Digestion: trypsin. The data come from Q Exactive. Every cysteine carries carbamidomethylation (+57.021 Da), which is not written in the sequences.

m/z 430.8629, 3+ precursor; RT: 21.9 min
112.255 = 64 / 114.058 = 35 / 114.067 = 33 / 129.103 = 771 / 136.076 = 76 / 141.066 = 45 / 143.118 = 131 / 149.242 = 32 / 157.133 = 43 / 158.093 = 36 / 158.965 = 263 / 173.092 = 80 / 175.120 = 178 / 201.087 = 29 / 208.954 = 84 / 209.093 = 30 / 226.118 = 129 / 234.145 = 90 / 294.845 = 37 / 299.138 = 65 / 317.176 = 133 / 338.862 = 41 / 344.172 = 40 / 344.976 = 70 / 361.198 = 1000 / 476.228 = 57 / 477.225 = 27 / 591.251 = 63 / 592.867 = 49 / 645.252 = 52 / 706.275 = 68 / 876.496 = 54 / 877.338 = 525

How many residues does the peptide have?
The peptide has 11 residues.

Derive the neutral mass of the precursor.
Evaluating 3 × (m/z − 1.00728) gives 1289.567 Da.

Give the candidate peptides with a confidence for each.
VADKGNDDDWR, very high

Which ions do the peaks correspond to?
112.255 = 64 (?) / 114.058 = 35 (?) / 114.067 = 33 (?) / 129.103 = 771 (?) / 136.076 = 76 (?) / 141.066 = 45 (?) / 143.118 = 131 (a(2)) / 149.242 = 32 (?) / 157.133 = 43 (?) / 158.093 = 36 (y(1)-NH3) / 158.965 = 263 (?) / 173.092 = 80 (?) / 175.120 = 178 (y(1)) / 201.087 = 29 (?) / 208.954 = 84 (?) / 209.093 = 30 (?) / 226.118 = 129 (?) / 234.145 = 90 (?) / 294.845 = 37 (?) / 299.138 = 65 (?) / 317.176 = 133 (?) / 338.862 = 41 (?) / 344.172 = 40 (y(2)-NH3) / 344.976 = 70 (?) / 361.198 = 1000 (y(2)) / 476.228 = 57 (y(3)) / 477.225 = 27 (?) / 591.251 = 63 (y(4)) / 592.867 = 49 (?) / 645.252 = 52 (?) / 706.275 = 68 (y(5)) / 876.496 = 54 (?) / 877.338 = 525 (y(7))

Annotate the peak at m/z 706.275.
The m/z 706.275 peak is y(5), meaning the last 5 residues (DDDWR), charge 1+.

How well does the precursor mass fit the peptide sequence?
Using the theoretical m/z of 430.8618, one obtains an error of +2.5 ppm.